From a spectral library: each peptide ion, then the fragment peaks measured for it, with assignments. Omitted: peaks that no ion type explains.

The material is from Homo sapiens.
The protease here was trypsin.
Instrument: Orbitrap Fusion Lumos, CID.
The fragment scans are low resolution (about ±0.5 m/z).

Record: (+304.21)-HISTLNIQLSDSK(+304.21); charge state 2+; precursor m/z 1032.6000
442.18	55.9 "b1"
527.25	18.6 "a2"
538.24	100.0 "y2"
555.14	78.0 "b2"
642.32	17.1 "b3"
653.34	20.5 "y3"
725.45	17.8 "b4-H2O"
740.36	62.1 "y4"
743.36	22.5 "b4"
853.37	49.3 "y5"
856.42	24.6 "b5"
964.31	18.5 "y6-NH3"
970.40	41.6 "b6"
981.42	49.0 "y6"
1023.53	60.3 "prec-H2O++"
1083.39	60.7 "b7"
1094.35	23.6 "y7"
1208.60	91.1 "y8"
1211.72	51.2 "b8"
1321.60	28.3 "y9"
1324.66	54.1 "b9"
1422.74	36.4 "y10"
1508.85	17.0 "b11-H2O"
1509.76	96.8 "y11"
1510.81	26.4 "y11 13C"
1526.70	99.7 "b11"
1527.60	22.9 "b11 13C"
1622.75	51.6 "y12"
1623.65	21.3 "y12 13C"
Estimated probability: 0.99

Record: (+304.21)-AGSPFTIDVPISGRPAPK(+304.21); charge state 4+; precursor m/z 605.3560
409.61	15.2 "y9+++"
433.16	5.7 "b2"
442.52	5.9 "y10+++"
451.25	3.2 "y1"
465.37	16.3 "y6++"
480.78	18.4 "y11+++ or b7-H2O++"
489.77	12.4 "b7++"
508.84	4.6 "y7++"
520.17	3.8 "b3"
547.44	21.7 "b8++"
565.47	2.5 "y8++"
587.68	8.5 "b9-H2O++"
596.85	54.2 "b9++"
613.95	100.0 "y9++"
663.36	6.8 "y10++"
716.40	1.5 "y4"
720.97	20.9 "y11++"
745.38	4.3 "b12++"
764.34	3.0 "b5"
777.33	4.0 "y12++"
1093.39	3.8 "b8"
1192.57	3.8 "b9"
Estimated probability: 0.99

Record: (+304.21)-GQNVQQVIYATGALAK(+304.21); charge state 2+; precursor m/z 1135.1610
451.21	72.7 "y1"
522.38	38.1 "y2"
604.30	34.7 "b3"
635.25	34.5 "y3"
763.40	50.9 "y5"
831.37	43.7 "b5"
864.48	83.9 "y6"
935.69	79.1 "y7"
959.32	64.5 "b6"
1058.40	97.8 "b7"
1098.51	100.0 "y8"
1126.38	44.1 "prec-H2O++"
1171.71	89.8 "b8"
1211.61	69.9 "y9"
1310.80	38.4 "y10"
1334.60	70.8 "b9"
1405.72	70.9 "b10"
1438.96	41.8 "y11"
1506.72	31.4 "b11"
1566.99	36.8 "y12"
1634.93	26.9 "b13"
1802.14	27.8 "b15-NH3"
Estimated probability: 0.99

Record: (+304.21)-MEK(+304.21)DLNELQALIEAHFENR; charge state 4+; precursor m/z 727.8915
289.10	16.2 "y2"
351.71	14.4 "y5++"
451.62	15.3 "y7++"
508.39	19.9 "y8++"
556.99	43.7 "b4++"
564.97	67.3 "y9++"
600.39	13.2 "y10++"
613.52	40.9 "b5++"
670.53	33.7 "b6++"
702.22	47.3 "y5"
735.05	100.0 "b7++"
773.31	50.4 "y6"
774.38	13.1 "y6 13C"
791.26	23.1 "b8++"
831.24	15.4 "b16+++"
855.62	54.5 "b9++"
874.30	80.2 "b17+++"
890.74	58.2 "b10++"
902.37	59.1 "y7"
903.39	19.6 "y7 13C"
912.34	17.4 "b18+++"
947.71	71.1 "b11++"
1004.15	19.1 "b12++"
1015.45	41.8 "y8"
1016.57	26.8 "y8 13C"
1128.49	12.1 "y9"
Estimated probability: 0.99

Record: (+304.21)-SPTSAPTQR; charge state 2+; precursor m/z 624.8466
364.21	7.6 "a1"
392.25	44.4 "b1"
484.27	6.4 "y4-NH3"
501.23	8.9 "y4"
615.97	100.0 "prec-H2O++"
677.22	5.2 "b4"
748.29	28.2 "b5"
857.39	50.8 "y8"
858.49	9.9 "y8 13C"
946.45	6.2 "b7"
1074.45	17.7 "b8"
Estimated probability: 0.99